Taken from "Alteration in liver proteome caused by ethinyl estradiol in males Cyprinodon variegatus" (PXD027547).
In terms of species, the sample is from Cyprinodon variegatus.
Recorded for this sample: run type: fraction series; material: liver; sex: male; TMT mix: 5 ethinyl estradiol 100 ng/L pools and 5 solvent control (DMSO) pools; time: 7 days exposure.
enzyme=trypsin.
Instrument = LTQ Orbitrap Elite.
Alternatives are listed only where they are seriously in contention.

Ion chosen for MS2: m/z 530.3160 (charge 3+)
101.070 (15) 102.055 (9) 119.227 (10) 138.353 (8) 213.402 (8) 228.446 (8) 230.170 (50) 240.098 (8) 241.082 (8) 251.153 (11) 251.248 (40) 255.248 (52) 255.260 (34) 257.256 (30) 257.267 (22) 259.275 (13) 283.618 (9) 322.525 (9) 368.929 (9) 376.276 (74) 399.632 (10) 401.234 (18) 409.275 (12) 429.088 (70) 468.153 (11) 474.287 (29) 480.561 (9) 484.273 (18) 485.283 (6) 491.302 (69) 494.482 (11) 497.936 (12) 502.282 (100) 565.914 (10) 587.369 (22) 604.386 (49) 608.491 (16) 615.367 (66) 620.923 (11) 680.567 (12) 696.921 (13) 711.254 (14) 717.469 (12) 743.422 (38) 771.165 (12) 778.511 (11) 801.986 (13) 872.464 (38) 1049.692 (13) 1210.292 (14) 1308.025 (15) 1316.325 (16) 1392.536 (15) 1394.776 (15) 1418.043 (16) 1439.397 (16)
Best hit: [TMT6plex]-GNTLQEILDK[TMT6plex] (0.99)
Chemical formula: C64[13C]8H123N15[15N]2O22 | Calculated mass: 1587.9238 Da | Error: +1.5 ppm | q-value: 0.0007 | Species: Cyprinodon variegatus
Explained peaks:
101.070: imm Q
102.055: imm E
230.170: whole tag
376.276: y1
401.234: b2
474.287: a3
484.273: b3-H2O
491.302: y2
502.282: b3
587.369: a4
604.386: y3
615.367: b4
717.469: y4
743.422: b5
872.464: b6